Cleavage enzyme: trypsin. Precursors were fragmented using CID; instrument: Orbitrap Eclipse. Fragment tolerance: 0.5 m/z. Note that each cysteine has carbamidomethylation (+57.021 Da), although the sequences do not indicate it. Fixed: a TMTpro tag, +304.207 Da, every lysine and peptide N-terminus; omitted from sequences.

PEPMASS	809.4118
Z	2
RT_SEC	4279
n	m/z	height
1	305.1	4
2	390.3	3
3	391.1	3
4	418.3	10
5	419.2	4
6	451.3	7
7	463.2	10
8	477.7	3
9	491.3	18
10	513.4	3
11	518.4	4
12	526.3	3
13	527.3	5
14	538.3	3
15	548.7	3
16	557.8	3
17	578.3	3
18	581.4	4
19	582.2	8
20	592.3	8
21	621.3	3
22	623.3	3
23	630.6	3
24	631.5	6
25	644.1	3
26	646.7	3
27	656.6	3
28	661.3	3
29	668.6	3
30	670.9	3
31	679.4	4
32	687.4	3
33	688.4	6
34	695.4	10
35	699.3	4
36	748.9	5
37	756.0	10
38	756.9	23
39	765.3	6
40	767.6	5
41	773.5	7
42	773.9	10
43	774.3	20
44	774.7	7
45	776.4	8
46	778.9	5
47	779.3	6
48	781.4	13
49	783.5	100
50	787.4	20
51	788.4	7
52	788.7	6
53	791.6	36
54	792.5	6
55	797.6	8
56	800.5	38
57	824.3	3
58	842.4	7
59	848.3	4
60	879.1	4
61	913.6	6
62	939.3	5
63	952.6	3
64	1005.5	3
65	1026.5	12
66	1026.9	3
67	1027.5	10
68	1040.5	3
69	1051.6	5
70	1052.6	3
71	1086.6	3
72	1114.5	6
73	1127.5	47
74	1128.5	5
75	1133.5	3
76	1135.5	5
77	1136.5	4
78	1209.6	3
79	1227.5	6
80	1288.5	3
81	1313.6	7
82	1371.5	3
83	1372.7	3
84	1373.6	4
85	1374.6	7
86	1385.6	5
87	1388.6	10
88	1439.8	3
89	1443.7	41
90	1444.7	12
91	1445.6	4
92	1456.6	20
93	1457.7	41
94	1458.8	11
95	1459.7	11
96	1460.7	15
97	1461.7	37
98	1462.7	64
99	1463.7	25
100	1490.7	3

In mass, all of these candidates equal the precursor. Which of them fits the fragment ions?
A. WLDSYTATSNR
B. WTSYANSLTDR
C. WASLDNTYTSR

B
The number of matched b and y ions is 5 for A, 15 for B and 4 for C.

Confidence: confident, 99%
Assigned peaks:
| m/z | ion |
|---|---|
| 463.2 | a1 |
| 491.3 | b1 |
| 592.3 | b2 |
| 661.3 | b3-H2O |
| 679.4 | b3 |
| 687.4 | y6-H2O |
| 776.4 | y7 |
| 800.5 | parent-H2O++ |
| 824.3 | b4-H2O |
| 842.4 | b4 |
| 913.6 | b5 |
| 939.3 | y8 |
| 1026.5 | y9 |
| 1114.5 | b7 |
| 1127.5 | y10 |
| 1128.5 | y10 isotope |
| 1209.6 | b8-H2O |
| 1227.5 | b8 |
| 1443.7 | b10 |
| 1444.7 | b10 isotope |